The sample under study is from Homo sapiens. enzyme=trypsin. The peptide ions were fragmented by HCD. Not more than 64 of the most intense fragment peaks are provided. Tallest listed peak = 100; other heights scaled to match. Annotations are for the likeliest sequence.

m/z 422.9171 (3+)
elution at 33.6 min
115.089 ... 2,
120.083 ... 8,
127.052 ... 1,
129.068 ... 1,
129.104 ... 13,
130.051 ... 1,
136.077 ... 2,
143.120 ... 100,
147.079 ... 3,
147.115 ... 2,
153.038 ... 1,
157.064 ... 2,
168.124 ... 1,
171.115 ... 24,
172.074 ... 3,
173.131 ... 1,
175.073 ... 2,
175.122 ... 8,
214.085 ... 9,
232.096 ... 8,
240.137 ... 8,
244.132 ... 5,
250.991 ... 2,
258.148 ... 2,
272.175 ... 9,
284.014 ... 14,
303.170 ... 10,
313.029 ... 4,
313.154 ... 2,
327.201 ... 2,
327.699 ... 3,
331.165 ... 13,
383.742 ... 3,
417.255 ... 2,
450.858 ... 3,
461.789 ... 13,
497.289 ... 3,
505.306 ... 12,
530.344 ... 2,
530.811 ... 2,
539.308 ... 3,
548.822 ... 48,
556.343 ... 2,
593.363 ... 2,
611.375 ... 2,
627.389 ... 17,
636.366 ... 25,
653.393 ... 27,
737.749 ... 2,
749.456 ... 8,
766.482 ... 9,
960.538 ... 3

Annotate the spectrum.
a2 143.120 | y10²⁺ 548.822 | y5 653.393 | y5-NH3 636.366 | b2 171.115 | y8²⁺ 461.789 | internal-SSGV 331.165 | y9²⁺ 505.306 | y6 766.482 | internal-SSG-H2O 214.085 | y2 272.175 | internal-SSG 232.096 | b3-H2O 240.137 | y6-NH3 749.456 | y1 175.122 | internal-SGV 244.132 | y4-NH3 539.308 | internal-SS-CO 147.079 | y6²⁺ 383.742 | y5²⁺ 327.201 | internal-SS 175.073 | y4 556.343 | internal-SS-H2O 157.064 | b3 258.148

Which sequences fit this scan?
GLSSGVLPQRPR
Conf.: 99%

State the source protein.
Testis-specific protein 10-interacting protein (TSGA10IP, Q3SY00), residues 228 to 239.

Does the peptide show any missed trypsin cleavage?
There are none.

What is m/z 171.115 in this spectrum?
m/z 171.115 is due to b2, that is, the first 2 residues (GL), charge 1+.